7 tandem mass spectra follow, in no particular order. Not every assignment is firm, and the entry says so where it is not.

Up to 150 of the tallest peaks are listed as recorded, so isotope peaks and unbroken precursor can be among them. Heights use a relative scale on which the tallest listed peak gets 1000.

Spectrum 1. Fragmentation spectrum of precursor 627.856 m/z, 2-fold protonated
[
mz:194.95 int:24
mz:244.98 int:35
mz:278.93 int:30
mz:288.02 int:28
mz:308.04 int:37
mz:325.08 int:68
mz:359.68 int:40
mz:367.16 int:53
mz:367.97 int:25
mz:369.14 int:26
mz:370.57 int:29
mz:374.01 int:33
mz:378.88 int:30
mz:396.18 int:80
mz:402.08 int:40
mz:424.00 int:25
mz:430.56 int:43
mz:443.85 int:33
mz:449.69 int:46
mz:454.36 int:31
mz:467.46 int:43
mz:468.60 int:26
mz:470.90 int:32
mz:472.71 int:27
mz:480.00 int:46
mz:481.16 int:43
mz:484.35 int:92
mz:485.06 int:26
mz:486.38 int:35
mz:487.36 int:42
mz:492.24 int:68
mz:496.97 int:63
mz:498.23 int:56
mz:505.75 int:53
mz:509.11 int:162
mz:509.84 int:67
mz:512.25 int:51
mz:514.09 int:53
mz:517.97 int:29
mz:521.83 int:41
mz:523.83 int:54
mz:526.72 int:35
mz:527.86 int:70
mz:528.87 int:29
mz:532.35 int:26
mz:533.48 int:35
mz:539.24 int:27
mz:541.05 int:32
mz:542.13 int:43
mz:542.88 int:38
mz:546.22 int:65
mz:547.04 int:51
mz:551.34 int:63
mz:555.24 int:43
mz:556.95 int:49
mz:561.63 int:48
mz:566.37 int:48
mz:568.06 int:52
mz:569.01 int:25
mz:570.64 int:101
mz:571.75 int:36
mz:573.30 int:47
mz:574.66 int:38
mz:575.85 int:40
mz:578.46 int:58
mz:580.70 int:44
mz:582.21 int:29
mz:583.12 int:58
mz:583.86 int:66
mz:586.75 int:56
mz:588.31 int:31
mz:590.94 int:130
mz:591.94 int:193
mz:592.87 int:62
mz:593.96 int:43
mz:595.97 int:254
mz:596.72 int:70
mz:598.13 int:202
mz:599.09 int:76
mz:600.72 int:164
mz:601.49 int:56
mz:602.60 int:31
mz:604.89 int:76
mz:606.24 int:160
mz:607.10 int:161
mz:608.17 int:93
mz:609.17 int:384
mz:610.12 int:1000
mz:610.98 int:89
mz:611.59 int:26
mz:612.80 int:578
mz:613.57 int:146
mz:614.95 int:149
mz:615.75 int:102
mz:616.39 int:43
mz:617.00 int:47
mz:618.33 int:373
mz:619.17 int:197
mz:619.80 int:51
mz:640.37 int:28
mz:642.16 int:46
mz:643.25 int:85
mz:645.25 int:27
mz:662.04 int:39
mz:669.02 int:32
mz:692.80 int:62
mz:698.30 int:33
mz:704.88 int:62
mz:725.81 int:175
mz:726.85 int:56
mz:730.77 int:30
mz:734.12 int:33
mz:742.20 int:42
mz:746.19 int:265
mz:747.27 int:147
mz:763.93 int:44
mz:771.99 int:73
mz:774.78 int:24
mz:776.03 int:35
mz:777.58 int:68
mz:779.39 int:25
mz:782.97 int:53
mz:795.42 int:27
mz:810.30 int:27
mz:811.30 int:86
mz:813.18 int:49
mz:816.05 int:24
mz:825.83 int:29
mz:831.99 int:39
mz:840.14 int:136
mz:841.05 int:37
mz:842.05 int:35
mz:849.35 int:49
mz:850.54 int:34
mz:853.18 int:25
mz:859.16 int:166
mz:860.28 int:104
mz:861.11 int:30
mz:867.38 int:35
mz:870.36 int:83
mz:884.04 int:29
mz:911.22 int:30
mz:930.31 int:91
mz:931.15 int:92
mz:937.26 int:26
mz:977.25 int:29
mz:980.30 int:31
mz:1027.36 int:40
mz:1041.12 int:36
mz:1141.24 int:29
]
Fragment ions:
746.19 y7
859.16 y8
930.31 y9
570.64 y11^2
509.11 b5
606.24 b6
194.95 b2-17
308.04 b3-17
747.27 y7 13C
860.28 y8 13C
Suggested sequence: NPIALPSQISSK
Confidence: 90%
Other possibilities: none found

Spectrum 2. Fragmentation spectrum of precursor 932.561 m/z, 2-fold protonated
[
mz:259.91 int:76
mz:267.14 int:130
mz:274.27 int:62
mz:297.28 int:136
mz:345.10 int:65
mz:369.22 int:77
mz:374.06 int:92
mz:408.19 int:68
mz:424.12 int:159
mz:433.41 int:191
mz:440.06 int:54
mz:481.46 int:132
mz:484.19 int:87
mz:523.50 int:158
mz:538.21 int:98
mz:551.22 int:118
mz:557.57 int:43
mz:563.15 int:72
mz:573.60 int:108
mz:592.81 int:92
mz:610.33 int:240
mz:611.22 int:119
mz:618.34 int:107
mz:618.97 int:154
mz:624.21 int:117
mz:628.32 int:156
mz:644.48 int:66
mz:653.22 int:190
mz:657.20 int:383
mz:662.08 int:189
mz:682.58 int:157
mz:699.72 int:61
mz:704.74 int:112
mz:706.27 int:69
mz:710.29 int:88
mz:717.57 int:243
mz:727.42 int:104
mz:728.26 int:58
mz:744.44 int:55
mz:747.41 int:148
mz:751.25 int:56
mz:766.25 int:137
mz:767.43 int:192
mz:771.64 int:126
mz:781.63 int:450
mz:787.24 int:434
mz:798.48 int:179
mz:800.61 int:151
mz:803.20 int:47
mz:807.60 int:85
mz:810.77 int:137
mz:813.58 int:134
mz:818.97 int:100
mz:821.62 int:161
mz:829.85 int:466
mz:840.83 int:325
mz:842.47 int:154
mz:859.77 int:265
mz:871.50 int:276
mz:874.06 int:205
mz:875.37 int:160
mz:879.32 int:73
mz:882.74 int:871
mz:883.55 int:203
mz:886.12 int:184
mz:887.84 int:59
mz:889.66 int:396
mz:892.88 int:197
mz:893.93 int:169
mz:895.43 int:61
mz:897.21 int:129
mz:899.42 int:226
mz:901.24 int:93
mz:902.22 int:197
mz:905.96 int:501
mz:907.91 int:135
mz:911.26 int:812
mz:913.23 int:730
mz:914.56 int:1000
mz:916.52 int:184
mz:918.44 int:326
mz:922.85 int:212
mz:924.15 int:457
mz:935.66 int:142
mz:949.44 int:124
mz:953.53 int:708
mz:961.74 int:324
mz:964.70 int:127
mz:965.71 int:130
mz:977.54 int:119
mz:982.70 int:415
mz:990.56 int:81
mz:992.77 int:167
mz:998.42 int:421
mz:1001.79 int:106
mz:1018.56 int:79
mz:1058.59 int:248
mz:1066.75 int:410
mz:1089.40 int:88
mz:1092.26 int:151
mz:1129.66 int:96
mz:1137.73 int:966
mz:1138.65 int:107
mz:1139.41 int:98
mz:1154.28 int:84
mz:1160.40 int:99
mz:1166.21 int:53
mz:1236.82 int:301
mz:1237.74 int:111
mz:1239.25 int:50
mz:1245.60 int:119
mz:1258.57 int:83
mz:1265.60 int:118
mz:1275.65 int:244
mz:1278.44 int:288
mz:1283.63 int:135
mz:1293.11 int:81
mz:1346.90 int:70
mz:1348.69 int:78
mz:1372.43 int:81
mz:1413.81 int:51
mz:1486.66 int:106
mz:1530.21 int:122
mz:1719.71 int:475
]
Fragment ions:
573.60 y5
882.74 y8
953.53 y9
1066.75 y10
1137.73 y11
1236.82 y12
618.97 y12^2
628.32 b6
727.42 b7
798.48 b8
982.70 b10
935.66 y9-18
1346.90 y13-18
610.33 b6-18
710.29 b7-17
964.70 b10-18
728.26 b7 13C
883.55 y8 13C
1138.65 y11 13C
1237.74 y12 13C
Suggested sequence: IGIESQVALAPLVEIALK
Confidence: 90%
Other possibilities: none found

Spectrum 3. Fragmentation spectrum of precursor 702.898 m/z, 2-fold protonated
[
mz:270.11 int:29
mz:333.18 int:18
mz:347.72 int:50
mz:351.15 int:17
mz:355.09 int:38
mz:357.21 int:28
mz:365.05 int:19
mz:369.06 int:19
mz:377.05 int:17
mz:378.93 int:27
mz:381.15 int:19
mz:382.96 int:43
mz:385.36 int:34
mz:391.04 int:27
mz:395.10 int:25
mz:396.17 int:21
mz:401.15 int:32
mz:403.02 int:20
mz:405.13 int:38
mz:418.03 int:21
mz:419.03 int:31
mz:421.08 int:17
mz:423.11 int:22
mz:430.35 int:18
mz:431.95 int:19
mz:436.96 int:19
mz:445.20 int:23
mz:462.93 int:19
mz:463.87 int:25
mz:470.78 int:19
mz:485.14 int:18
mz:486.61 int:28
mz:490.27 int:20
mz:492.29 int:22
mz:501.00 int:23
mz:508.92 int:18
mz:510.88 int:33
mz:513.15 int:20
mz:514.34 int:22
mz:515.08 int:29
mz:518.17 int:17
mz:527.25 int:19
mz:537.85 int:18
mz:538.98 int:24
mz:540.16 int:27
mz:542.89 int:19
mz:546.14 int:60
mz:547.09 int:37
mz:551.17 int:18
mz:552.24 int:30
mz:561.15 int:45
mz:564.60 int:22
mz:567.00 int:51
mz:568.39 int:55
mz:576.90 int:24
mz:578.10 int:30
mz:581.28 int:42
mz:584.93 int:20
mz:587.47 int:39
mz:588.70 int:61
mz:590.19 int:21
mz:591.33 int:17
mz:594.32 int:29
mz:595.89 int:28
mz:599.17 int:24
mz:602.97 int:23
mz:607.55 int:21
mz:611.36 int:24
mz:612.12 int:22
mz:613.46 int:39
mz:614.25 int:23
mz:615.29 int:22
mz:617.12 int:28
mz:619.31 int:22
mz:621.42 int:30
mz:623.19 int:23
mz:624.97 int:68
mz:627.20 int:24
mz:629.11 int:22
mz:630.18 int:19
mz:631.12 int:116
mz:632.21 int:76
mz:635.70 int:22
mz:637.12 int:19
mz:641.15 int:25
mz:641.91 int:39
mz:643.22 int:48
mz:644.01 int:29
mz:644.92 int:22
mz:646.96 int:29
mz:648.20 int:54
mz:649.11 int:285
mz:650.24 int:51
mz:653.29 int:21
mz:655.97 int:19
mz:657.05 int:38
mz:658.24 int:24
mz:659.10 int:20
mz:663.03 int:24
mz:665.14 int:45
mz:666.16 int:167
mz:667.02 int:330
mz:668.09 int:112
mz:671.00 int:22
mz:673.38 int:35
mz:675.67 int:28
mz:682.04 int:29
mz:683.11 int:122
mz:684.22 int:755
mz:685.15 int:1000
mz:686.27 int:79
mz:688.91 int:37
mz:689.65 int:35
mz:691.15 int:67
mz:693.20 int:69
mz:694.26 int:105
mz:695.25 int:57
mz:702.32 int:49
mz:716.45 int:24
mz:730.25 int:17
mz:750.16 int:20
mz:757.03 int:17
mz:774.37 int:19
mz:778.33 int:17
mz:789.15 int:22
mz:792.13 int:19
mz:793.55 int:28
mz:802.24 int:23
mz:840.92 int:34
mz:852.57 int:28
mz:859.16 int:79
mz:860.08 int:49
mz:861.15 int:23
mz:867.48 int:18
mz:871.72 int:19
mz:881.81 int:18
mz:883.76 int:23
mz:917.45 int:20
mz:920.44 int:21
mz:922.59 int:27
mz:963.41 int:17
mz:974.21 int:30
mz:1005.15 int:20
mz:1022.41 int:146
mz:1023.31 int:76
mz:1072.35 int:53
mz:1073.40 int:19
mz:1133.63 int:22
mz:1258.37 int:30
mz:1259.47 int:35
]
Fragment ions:
561.15 y4
802.24 y6
1022.41 y8
270.11 b3
546.14 b5
1072.35 b10
355.09 a4
1023.31 y8 13C
1073.40 b10 13C
Suggested sequence: GVLLYGIQEVWK
Confidence: 90%
Other possibilities: none found

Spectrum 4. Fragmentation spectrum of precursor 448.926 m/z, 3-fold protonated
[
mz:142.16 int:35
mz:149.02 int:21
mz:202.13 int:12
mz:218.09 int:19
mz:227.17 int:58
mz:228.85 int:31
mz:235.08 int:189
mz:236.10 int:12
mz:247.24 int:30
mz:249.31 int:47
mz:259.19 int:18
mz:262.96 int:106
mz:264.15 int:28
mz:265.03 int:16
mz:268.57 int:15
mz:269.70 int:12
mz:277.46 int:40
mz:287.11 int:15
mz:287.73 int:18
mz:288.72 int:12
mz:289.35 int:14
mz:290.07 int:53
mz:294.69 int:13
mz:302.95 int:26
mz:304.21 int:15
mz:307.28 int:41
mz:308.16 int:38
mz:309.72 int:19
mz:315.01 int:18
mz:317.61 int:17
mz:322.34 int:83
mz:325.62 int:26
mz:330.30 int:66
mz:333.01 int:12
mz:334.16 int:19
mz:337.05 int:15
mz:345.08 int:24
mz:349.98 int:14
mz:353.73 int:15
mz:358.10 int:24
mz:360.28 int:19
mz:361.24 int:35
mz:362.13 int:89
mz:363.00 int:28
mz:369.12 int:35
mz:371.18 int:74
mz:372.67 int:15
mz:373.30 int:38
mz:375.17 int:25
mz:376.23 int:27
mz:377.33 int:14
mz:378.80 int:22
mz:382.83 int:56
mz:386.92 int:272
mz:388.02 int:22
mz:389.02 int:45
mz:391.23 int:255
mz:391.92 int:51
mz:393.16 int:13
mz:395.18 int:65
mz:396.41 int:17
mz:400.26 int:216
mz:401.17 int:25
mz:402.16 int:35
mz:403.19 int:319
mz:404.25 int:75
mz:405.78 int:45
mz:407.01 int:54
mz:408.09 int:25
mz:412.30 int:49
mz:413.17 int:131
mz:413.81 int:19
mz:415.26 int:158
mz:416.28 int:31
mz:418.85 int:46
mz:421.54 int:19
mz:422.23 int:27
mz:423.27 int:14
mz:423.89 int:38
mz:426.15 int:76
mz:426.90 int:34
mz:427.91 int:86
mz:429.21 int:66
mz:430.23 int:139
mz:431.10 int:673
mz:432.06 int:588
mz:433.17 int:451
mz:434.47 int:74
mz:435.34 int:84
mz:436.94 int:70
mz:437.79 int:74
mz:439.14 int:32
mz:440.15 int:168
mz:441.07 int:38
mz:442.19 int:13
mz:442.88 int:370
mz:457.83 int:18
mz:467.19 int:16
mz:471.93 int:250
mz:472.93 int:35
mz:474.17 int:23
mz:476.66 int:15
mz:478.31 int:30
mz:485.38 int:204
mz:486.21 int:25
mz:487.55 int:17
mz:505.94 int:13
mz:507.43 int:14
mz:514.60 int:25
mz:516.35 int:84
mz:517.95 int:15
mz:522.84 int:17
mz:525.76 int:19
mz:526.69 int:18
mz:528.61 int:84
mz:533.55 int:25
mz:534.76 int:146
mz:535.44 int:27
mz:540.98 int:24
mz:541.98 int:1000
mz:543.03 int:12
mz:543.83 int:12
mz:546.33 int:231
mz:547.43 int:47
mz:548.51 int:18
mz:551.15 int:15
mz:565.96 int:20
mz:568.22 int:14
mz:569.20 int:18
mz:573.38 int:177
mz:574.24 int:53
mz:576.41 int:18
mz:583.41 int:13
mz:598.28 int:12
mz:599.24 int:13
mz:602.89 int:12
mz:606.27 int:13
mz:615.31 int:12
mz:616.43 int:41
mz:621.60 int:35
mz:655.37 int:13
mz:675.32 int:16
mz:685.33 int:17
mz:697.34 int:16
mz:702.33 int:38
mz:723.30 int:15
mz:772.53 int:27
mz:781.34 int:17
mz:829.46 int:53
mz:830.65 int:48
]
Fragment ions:
290.07 y2
403.19 y3
516.35 y4
573.38 y5
702.33 y6
400.26 y7^2
546.33 b4
322.34 b5^2
386.92 b6^2
829.46 b7
471.93 b8^2
528.61 b9^2
391.23 y7-18^2
415.26 b7^2 or b3-18
442.88 parent-18^3
404.25 y3 13C
547.43 b4 13C
574.24 y5 13C
Suggested sequence: RIYLPEGLLDR
Confidence: 99%
Other possibilities: none found

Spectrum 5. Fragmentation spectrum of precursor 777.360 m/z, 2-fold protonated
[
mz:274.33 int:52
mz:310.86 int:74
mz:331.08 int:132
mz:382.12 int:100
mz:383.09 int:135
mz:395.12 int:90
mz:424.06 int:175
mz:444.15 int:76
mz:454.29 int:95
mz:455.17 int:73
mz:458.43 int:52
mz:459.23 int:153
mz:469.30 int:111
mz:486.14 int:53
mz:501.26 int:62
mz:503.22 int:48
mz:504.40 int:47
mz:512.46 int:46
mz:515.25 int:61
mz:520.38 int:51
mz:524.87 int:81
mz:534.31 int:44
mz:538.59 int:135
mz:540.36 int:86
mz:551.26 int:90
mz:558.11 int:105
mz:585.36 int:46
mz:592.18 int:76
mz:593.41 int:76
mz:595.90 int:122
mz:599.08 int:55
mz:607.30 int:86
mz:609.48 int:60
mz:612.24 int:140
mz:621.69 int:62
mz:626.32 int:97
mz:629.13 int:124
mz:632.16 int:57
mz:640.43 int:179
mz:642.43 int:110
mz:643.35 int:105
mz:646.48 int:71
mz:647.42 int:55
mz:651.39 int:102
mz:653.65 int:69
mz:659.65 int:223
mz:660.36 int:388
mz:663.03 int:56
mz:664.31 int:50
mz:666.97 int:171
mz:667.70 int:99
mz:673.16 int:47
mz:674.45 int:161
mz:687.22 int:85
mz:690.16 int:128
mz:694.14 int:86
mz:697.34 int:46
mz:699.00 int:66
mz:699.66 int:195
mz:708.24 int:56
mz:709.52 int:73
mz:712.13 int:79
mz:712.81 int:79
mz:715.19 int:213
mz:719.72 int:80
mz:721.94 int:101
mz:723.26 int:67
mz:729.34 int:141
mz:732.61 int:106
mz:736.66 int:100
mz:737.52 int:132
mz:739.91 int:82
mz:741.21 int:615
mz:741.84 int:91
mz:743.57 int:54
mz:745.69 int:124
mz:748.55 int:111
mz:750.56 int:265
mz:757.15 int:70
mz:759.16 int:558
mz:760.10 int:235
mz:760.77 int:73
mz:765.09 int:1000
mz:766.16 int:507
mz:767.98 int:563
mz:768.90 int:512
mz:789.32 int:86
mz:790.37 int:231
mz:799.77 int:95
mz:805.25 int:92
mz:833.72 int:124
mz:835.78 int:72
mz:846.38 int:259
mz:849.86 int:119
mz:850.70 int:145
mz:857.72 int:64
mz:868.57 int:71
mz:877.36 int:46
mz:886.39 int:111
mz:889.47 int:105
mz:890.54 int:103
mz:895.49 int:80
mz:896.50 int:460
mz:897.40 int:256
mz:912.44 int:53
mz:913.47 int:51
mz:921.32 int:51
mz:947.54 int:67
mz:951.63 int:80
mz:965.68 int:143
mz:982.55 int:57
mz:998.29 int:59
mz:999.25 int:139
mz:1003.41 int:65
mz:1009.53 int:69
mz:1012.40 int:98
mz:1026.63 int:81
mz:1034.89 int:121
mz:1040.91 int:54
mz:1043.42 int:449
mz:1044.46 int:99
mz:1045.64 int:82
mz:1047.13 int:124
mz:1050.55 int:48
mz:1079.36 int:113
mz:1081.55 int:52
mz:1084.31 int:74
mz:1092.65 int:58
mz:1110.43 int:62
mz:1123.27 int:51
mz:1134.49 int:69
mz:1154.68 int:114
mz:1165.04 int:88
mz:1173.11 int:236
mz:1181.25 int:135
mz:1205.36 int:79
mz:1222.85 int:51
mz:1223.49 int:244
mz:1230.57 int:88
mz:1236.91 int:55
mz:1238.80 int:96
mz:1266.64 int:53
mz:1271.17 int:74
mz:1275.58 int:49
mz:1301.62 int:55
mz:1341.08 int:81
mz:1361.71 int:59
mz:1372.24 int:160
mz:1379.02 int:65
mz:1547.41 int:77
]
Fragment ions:
274.33 y2
331.08 y3
444.15 y4
607.30 y5
708.24 y6
765.09 y7
896.50 y8
1043.42 y9
660.36 y11^2
741.84 y12^2
382.12 b3
789.32 b6
846.38 b7
947.54 b8
1110.43 b9
1223.49 b10
1301.62 y11-18
1361.71 b12-18
767.98 parent-18^2
766.16 y7 13C
897.40 y8 13C
1044.46 y9 13C
Suggested sequence: AYFEM(ox)MGTYLGVR
Confidence: 80%
Other possibilities: AYFEMM(ox)GTYLGVR - 20%

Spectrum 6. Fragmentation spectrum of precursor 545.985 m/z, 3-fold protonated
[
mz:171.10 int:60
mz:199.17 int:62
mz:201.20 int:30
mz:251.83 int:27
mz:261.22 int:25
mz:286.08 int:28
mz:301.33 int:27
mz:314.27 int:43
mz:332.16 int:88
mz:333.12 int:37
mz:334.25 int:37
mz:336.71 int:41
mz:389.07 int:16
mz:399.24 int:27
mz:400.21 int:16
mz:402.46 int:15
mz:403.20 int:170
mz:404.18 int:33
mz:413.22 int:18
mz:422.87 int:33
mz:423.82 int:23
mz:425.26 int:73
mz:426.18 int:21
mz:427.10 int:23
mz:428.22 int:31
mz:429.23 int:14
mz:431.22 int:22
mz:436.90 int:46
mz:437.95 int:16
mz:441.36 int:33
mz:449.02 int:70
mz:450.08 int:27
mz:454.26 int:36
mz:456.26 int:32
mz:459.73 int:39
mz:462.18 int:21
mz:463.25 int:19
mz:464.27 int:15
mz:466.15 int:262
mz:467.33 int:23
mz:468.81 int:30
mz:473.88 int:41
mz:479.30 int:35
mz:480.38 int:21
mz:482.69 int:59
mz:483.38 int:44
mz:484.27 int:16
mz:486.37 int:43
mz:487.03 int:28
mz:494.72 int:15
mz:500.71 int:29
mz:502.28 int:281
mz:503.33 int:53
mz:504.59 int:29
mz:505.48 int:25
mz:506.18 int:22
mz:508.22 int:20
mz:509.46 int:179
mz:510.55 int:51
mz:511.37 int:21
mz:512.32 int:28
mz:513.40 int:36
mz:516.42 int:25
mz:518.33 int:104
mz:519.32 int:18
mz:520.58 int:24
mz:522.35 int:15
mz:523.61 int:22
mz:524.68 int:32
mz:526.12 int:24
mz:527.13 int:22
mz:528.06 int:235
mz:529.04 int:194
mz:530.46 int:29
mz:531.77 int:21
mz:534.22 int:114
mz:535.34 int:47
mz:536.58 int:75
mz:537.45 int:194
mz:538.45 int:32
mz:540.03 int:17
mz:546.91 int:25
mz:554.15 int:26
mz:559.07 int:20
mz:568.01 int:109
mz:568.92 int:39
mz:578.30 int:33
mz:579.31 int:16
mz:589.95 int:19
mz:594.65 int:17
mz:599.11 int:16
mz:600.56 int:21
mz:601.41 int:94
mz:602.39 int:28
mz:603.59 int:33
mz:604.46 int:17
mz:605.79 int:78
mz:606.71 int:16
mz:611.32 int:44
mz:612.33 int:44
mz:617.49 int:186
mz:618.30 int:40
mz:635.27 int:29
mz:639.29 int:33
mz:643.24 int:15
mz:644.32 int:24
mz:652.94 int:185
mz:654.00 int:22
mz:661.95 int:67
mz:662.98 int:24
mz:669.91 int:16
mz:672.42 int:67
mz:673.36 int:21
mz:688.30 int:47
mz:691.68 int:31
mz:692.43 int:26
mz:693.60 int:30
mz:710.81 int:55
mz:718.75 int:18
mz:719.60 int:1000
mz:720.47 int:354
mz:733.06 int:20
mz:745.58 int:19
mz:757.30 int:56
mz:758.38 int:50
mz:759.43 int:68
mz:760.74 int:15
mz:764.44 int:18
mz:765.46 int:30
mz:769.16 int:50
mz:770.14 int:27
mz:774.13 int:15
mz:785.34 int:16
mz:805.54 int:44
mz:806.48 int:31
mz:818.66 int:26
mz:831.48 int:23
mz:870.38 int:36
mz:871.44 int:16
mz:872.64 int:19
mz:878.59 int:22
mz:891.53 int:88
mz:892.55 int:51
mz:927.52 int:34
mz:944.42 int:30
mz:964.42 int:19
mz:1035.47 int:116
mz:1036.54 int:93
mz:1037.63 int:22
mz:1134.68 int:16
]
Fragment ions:
261.22 y2
332.16 y3
403.20 y4
502.28 y5
601.41 y6
672.42 y7
759.43 y8
719.60 y14^2
199.17 b2
1035.47 b10
518.33 b10^2
1134.68 b11
568.01 b11^2
617.49 b12^2
509.46 b10-18^2
171.10 a2
652.94 b13^2 or y13-18^2
404.18 y4 13C
503.33 y5 13C
602.39 y6 13C
673.36 y7 13C
1036.54 b10 13C
Suggested sequence: VVDLISHISAVVAANK
Confidence: 99%
Other possibilities: none found

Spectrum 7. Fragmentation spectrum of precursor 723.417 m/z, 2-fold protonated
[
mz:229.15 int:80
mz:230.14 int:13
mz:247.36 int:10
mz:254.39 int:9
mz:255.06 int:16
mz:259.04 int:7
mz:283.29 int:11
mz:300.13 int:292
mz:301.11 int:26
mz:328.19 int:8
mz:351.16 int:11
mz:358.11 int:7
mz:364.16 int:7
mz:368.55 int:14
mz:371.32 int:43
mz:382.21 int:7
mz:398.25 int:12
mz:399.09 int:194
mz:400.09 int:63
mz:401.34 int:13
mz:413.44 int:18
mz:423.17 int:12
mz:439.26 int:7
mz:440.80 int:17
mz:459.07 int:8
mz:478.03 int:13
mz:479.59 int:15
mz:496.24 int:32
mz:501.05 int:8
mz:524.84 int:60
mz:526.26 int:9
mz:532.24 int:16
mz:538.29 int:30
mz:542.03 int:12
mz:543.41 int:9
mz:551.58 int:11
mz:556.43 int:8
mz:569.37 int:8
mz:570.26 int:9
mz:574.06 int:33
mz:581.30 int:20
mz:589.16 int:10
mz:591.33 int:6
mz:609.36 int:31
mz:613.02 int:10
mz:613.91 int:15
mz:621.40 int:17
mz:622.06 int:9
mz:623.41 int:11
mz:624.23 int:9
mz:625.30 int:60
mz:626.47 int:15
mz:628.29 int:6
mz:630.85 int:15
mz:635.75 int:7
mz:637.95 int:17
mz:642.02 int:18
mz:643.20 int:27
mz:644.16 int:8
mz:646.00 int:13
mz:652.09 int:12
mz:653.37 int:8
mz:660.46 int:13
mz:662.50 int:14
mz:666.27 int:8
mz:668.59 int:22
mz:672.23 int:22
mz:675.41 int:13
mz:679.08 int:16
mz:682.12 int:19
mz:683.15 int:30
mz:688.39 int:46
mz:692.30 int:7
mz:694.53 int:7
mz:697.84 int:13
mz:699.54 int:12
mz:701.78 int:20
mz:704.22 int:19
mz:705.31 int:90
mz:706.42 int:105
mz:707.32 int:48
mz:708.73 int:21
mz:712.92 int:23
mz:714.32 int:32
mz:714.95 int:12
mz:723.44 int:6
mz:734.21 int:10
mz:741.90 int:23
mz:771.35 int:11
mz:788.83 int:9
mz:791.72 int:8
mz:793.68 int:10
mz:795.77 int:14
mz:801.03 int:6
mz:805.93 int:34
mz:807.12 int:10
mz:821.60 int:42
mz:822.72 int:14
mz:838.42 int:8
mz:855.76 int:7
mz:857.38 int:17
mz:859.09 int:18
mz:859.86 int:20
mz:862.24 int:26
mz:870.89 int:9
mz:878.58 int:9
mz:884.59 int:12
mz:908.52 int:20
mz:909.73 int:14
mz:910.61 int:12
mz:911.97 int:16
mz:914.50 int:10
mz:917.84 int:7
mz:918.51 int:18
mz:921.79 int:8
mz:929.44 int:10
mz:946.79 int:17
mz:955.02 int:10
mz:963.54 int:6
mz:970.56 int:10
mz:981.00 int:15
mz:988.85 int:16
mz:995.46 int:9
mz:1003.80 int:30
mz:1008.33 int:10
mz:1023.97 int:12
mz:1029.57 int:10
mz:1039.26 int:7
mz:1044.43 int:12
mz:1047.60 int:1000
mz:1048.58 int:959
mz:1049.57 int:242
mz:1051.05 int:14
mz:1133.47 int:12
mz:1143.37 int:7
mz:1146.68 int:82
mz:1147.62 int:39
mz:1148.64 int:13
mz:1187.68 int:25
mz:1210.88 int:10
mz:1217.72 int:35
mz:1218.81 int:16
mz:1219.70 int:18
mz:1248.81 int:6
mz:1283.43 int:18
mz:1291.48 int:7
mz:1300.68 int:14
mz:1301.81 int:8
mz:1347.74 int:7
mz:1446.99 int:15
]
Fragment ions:
538.29 y4
625.30 y5
1047.60 y9
1146.68 y10
574.06 y10^2
1217.72 y11
229.15 b2
300.13 b3
399.09 b4
496.24 b5
609.36 b6
821.60 b8
706.42 y6-18
371.32 a4
714.32 parent-18^2
400.09 b4 13C
626.47 y5 13C
822.72 b8 13C
1147.62 y10 13C
1218.81 y11 13C
Suggested sequence: DLAVPLLVSDYLK
Confidence: 99%
Other possibilities: none found

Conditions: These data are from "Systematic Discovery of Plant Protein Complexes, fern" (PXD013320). Source species: Ceratopteris richardii. Peptides were generated by digestion with trypsin. The measurements were made on Orbitrap Fusion. Fragment m/z values are accurate only to about 0.5.